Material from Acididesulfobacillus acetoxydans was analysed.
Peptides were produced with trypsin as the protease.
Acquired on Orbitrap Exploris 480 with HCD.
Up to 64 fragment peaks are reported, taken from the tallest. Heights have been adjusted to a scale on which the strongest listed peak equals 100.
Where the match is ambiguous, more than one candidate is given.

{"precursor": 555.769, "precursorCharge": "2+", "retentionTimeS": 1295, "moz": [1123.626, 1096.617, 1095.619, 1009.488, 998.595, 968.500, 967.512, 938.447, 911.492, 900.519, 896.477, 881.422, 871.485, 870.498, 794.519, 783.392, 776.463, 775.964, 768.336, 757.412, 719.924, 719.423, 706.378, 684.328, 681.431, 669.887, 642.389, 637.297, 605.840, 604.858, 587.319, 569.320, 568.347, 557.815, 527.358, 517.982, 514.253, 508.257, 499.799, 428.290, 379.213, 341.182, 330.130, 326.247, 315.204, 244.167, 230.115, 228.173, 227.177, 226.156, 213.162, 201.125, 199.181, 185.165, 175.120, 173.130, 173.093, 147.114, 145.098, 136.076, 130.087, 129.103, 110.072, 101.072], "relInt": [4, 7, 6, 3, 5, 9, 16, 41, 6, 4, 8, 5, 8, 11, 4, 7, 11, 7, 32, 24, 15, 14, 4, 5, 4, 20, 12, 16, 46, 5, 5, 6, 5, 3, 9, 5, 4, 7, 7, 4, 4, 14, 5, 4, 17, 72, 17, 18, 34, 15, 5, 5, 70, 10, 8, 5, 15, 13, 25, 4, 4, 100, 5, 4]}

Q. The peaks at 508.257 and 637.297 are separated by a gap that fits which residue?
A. Gap 129.040: glutamate (E), residue mass 129.043.

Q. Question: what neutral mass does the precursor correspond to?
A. 1109.523 Da, found by subtracting 1.00728 from the m/z and multiplying the difference by 2.

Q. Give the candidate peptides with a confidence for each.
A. TAGLMEEGFR (prob. 99%)

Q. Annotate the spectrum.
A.
a2: 145.098
b2: 173.093
y1: 175.120
b3: 230.115
y3: 379.213
y4: 508.257
y5: 637.297
y6: 768.336
y7: 881.422
y8: 938.447
y9: 1009.488
Further peaks fit a co-eluting peptide: IIVKPDKIDDVLAPK (3+, m/z 555.34): y1 147.114, b2 227.177, y2 244.167, y3 315.204, b3 326.247, y4 428.290, y5 527.358, y6 642.389, y7 757.412, b7 794.519, y8 870.498, y9 998.595